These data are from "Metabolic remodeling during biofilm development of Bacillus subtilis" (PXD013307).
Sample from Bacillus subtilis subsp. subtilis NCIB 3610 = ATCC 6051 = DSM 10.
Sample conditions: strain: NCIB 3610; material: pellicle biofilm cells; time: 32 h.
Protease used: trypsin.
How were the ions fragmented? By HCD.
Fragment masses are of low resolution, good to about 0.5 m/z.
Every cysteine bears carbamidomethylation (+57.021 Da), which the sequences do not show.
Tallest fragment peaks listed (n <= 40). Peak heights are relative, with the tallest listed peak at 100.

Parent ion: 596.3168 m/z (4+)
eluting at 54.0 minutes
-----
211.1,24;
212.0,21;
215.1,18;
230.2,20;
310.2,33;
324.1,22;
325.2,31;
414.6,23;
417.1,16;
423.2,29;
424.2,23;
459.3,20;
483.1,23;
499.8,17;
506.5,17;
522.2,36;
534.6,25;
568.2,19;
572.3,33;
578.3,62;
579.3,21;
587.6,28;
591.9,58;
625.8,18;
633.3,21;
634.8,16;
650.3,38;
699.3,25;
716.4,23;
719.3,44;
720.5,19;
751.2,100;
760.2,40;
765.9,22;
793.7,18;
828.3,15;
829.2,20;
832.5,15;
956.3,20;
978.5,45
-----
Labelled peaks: y(2)+ at 310.2, y(3)+ at 423.2, y(4)+ at 522.2, y(5)+ at 650.3, y(6)+ at 751.2, b(10)++ at 578.3, b(11)++ at 634.8, b(12)++ at 716.4, b(13)++ at 760.2, y(5)-NH3+ at 633.3, b(11)-H2O++ at 625.8, y(19)+++ or y(13)-H2O++ at 765.9, parent-H2O++++ at 591.9
Call: SEKFDNLPHSIYSLTQVLYK - 99%
Molecular formula: C110H168N26O33 | Calculated monoisotopic mass: 2381.2267 Da | Explained intensity: 44% | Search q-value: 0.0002 | From protein: Response regulator aspartate phosphatase A (rapA, Q00828) | Protein positions: 254-273 | Precursor neutral mass: 2381.238 Da